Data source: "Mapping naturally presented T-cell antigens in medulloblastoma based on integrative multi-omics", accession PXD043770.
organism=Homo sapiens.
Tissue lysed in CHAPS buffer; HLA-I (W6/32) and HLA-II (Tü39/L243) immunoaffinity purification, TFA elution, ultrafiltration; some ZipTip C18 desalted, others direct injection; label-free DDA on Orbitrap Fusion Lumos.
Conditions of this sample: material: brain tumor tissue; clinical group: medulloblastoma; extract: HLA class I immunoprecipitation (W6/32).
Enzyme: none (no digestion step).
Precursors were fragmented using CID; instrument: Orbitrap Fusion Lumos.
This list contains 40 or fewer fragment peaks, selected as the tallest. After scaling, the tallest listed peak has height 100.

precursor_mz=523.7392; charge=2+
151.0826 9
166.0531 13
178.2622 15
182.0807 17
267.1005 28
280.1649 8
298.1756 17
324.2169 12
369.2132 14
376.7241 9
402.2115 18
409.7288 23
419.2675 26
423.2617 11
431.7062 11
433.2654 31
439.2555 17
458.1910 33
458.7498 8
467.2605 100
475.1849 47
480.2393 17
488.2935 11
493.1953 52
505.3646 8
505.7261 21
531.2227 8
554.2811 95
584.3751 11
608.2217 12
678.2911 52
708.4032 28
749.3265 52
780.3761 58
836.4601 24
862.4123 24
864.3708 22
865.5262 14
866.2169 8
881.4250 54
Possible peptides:
1. LPEVDPETM(ox) [99%]
Molecular formula: C44H71N9O18S | Mass error: +0.1 ppm | Share of listed intensity explained: 36% | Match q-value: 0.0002 | Protein: Dihydropyrimidine dehydrogenase [NADP(+)] (DPYD, Q12882) | Taxon: Homo sapiens
Ions assigned: 166.0531 = y1, 267.1005 = y2, 493.1953 = y4, 608.2217 = y5, 439.2555 = b4, 554.2811 = b5, 780.3761 = b7, 881.4250 = b8, 475.1849 = y4-H2O